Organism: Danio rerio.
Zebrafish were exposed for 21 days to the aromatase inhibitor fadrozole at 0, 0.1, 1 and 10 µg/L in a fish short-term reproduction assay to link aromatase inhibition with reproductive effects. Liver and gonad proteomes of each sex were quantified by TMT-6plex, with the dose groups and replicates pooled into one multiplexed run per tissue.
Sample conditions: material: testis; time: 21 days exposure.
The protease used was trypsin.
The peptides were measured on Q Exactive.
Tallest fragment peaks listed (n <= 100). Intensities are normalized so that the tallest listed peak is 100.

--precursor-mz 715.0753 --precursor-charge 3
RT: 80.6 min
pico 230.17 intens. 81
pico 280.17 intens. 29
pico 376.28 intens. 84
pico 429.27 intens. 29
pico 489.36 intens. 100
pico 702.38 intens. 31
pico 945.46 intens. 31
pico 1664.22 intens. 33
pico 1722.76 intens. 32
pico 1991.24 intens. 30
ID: [+229.1629]-AGAWSNEAPVTLEVLK[+229.1629], 90%
Modifications: a TMT 6/10/11-plex tag on the N-terminus and a TMT 6/10/11-plex tag on K16 | Formula: C92[13C]8H161N21[15N]2O28 | Calculated monoisotopic mass: 2142.2090 Da | Precursor mass error: -2.3 ppm | Cleavages seen: 5 of 15 | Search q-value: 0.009 | Protein: Cystatin 14b, tandem duplicate 2 (cst14b.2, A0A2R8RU89) | Protein positions: 6-21 | Neutral mass: 2142.204 Da | Stretches of unproven order: A1-A3, W4-S5, N6-E7, A8-V14
Peak identities: 489.36 (y2) | 376.28 (y1) | 230.17 (tag ion) | 702.38 (b5) | 945.46 (b7) | 429.27 (b3)